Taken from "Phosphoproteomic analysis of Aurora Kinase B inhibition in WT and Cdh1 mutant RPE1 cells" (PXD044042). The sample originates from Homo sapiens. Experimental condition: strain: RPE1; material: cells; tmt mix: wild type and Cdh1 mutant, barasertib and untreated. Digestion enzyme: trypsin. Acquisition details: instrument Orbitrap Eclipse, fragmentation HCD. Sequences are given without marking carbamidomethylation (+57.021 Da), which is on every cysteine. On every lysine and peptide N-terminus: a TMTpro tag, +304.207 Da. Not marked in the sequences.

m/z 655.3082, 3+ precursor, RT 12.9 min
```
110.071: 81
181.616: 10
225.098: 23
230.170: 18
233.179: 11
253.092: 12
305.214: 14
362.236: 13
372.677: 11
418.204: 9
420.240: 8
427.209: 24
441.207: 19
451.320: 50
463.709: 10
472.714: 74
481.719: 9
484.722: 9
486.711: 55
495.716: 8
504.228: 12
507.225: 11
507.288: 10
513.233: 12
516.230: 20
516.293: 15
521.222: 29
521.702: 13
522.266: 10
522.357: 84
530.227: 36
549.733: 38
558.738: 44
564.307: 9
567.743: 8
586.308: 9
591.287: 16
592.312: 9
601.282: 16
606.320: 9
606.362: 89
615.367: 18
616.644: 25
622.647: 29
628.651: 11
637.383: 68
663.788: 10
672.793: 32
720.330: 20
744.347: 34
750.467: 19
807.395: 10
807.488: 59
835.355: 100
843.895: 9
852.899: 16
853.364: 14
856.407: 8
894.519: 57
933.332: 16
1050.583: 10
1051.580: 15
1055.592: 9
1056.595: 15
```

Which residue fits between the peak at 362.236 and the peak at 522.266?
Gap: 160.030 | Match: cysteine (C) with carbamidomethylation | Residue mass: 160.031

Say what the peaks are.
{"y1 +K": 451.320, "y2 +A": 522.357, "y3 +D": 637.383, "y4 +L": 750.467, "y5 +G": 807.488, "y6 +S": 894.519, "y7++ +H": 516.293, "b1 +G": 362.236, "b2 +C": 522.266, "b5 +S[+79.9663]ED": 933.332, "y7-H2O++": 507.288, "b3-H3PO4": 591.287, "b4-H3PO4": 720.330, "b5-H3PO4": 835.355, "b6-H3PO4++": 486.711, "b7-H3PO4++": 530.227, "b8-H3PO4++": 558.738, "b10-H3PO4++": 672.793, "parent-H3PO4+++": 622.647, "internal-HS": 225.098, "internal-DH": 253.092, "immonium H": 110.071, "whole tag": 305.214}

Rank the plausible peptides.
GCS[+79.9663]EDHSGLDAK
Confidence: 99%

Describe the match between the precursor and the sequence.
Theoretical m/z = 655.3074, thus error = +1.2 ppm.

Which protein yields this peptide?
Protein PRRC2B (PRRC2B, Q5JSZ5), residues 1183 to 1194.